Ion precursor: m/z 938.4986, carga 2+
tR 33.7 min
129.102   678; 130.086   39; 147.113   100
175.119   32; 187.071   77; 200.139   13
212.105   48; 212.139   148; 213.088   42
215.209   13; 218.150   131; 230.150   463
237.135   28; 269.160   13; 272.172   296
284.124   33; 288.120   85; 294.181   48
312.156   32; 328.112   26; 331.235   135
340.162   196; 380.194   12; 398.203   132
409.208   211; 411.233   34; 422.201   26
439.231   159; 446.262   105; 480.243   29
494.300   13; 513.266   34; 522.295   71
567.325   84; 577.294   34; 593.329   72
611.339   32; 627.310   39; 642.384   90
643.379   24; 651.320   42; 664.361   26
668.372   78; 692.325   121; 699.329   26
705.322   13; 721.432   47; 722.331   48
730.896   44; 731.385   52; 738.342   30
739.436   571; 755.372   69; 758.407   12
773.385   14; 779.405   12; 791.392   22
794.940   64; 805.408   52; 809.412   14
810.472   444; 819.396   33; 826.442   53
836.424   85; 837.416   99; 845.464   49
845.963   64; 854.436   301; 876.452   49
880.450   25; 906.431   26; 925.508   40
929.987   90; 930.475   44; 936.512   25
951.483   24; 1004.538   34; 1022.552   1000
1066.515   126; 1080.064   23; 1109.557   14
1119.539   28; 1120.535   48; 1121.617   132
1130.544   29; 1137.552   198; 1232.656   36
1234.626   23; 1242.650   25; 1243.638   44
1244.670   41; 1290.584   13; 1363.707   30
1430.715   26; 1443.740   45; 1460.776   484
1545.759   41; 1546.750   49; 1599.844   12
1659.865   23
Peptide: GETKPNQVPDAPPVDLAK (confidence 99%)
Chemical formula: C82H134N22O28
Calculated mass: 1874.9738 Da
Precursor error: +4.7 ppm
Share of listed intensity explained: 82%
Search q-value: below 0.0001
From protein: ATP-dependent protease, Hsp 100, part of multi-chaperone system with DnaK, DnaJ, and GrpE (clpB, Q0RB85)
Position in protein: 814-831
Precursor neutral mass: 1874.983 Da
Fragment assignments: 129.102 y1-H2O, 130.086 y1-NH3, 147.113 y1, 187.071 b2, 200.139 y2-H2O, 212.105 int PN, 212.139 int TK-H2O, 213.088 int PD, 218.150 y2, 230.150 int TK, 284.124 int PDA, 288.120 b3, 294.181 int PPV, 312.156 int VPD, 331.235 y3, 340.162 int PNQ, 398.203 b4-H2O, 409.208 int PPVD, 439.231 int PNQV, 446.262 y4, 513.266 b5, 522.295 int PPVDL, 593.329 int PPVDLA, 627.310 b6, 642.384 y6, 721.432 y7-H2O, 730.896 y14²⁺, 738.342 b7-NH3, 739.436 y7, 755.372 b7, 773.385 b15²⁺, 794.940 y15²⁺, 810.472 y8, 826.442 a8, 836.424 b8-H2O, 837.416 b8-NH3, 845.464 y16²⁺, 845.963 y16²⁺ 13C, 854.436 b8, 925.508 y9, 929.987 parent-NH3²⁺, 951.483 b9, 1004.538 y10-H2O, 1022.552 y10, 1066.515 b10, 1109.557 a11, 1119.539 b11-H2O, 1120.535 b11-NH3, 1121.617 y11, 1137.552 b11, 1232.656 y12-NH3, 1430.715 b14, 1443.740 y14-NH3, 1460.776 y14, 1545.759 b15, 1546.750 b15 13C

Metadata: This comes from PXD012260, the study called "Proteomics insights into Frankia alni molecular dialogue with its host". Sample origin: Frankia alni ACN14a. Recorded for this sample: strain: ACN14a. Digestion protease: trypsin. Which instrument? Q Exactive.